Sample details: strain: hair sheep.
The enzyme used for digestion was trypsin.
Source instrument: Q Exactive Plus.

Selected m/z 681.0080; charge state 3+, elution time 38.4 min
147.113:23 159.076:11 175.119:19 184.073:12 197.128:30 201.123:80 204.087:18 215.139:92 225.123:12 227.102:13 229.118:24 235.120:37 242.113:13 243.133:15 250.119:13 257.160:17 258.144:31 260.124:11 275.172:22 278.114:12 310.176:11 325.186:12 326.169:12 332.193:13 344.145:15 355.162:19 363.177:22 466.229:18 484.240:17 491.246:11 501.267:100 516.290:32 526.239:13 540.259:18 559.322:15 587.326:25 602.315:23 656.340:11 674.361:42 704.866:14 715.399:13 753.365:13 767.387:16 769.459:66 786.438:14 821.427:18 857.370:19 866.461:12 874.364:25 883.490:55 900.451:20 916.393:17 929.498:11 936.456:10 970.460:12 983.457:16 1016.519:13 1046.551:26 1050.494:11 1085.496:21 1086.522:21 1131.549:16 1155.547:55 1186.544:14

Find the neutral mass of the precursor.
2040.002 Da = 3 × (m/z − 1.00728).

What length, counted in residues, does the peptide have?
It contains 18 residues.

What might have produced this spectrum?
ELTGTMPHQYPALTPEQK
Confidence: secure, 99%

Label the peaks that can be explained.
147.113 -> y1+, 275.172 -> y2+, 501.267 -> y4+, 602.315 -> y5+, 715.399 -> y6+, 786.438 -> y7+, 883.490 -> y8+, 1046.551 -> y9+, 656.340 -> y11++, 704.866 -> y12++, 243.133 -> b2+, 257.160 -> y2-H2O+, 258.144 -> y2-NH3+, 866.461 -> y8-NH3+, 225.123 -> b2-H2O+, 326.169 -> b3-H2O+, 484.240 -> b5-H2O+, 215.139 -> a2+, 242.113 -> internal-TGT-H2O, 260.124 -> internal-TGT, 355.162 -> internal-PEQ, 363.177 -> internal-PHQ, 526.239 -> internal-PHQY